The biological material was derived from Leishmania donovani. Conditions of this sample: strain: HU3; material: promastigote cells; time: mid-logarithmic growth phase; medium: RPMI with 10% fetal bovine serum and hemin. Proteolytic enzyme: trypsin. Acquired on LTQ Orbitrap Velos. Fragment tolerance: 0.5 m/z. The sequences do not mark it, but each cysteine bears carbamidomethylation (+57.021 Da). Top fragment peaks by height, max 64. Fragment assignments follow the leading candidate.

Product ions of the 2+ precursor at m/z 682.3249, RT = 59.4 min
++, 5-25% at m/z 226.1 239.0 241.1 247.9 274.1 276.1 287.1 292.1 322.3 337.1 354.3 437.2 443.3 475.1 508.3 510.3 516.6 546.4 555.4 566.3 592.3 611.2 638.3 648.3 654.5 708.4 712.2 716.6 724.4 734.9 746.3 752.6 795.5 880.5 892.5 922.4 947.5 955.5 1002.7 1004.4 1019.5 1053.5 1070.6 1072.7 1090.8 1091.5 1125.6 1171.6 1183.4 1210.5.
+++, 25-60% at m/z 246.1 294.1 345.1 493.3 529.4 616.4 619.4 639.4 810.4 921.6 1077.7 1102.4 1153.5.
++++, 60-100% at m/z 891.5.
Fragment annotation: y(2)+ 294.1 | y(5)+ 619.4 | y(8)+ 891.5 | y(9)+ 1019.5 | y(9)++ 510.3 | b(2)+ 274.1 | b(3)+ 345.1 | b(9)+ 955.5 | b(10)+ 1070.6 | y(2)-H2O+ 276.1 | b(10)-NH3+ 1053.5 | a(2)+ 246.1 | y(8)+ M+1 892.5
Leading candidate: CIAQGTNPIDM(ox)K (secure, 99%)
Mods: oxidation on M11
Monoisotopic mass: 1362.6272 Da
Matched intensity: 29%
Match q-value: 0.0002
Stretches of unproven order: C1-I2, G5-N7, P8-I9, M11-K12